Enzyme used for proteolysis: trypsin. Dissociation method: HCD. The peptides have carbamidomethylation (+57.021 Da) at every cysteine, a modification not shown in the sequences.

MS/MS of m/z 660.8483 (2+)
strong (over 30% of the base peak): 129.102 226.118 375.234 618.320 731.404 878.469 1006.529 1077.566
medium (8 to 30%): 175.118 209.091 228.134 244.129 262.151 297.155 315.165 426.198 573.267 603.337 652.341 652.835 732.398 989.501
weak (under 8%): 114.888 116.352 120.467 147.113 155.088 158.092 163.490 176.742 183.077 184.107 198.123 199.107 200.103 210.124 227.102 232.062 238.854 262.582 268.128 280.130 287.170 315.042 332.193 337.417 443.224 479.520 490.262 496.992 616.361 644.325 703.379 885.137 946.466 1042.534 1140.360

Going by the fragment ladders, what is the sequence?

The uncharged mass of the precursor at m/z 660.8483 (2+) is 1319.682 Da.

y series, reading in from the C-terminus, initial value water plus a proton (19.018):
y1 175.118: +156.100 = R
y2 262.151: +87.033 = S
y3 375.234: +113.083 = L/I
y4 490.262: +115.028 = D
y5 618.320: +128.058 = Q
y6 731.404: +113.084 = L/I
y7 878.469: +147.065 = F
y8 1006.529: +128.060 = Q
y9 1077.566: +71.037 = A
Subtracting the last y ion from MH+: 243.12 = possibly D + K, or R + S

Series: b; read from: N-terminus; start: a proton (1.007):
b2 244.129: +243.122 = possibly D + K, or R + S
b3 315.165: +71.036 = A
b4 443.224: +128.059 = Q
b6 703.379: +260.155 = possibly F + L/I
b8 946.466: +243.087 = possibly D + Q, or E + N, or G + W
Remaining mass between the last b ion and MH+ - H2O: 356.21 = a gap of unknown composition

That gives <gap 243.122>AQFLQDLSR; these steps do not settle the rest. L is written for L/I.

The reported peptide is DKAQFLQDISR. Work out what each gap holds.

DK accounts for the 243.122 gap (calc. 243.122).
Total: 1319.683 Da calculated, 1319.682 Da from the precursor.

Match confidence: high
Annotation:
* 1077.566 = y9
* 878.469 = y7
* 1006.529 = y8
* 731.404 = y6
* 618.320 = y5
* 226.118 = b2-H2O
* 375.234 = y3
* 244.129 = b2
* 315.165 = b3
* 297.155 = b3-H2O
* 652.341 = prec-NH3++
* 603.337 = y10++
* 989.501 = y8-NH3
* 262.151 = y2
* 426.198 = b4-NH3
* 175.118 = y1
* 573.267 = b5-NH3
* 490.262 = y4
* 946.466 = b8
* 287.170 = a3
* 443.224 = b4
* 200.103 = internal-AQ
* 703.379 = b6
* 227.102 = b2-NH3
* 158.092 = y1-NH3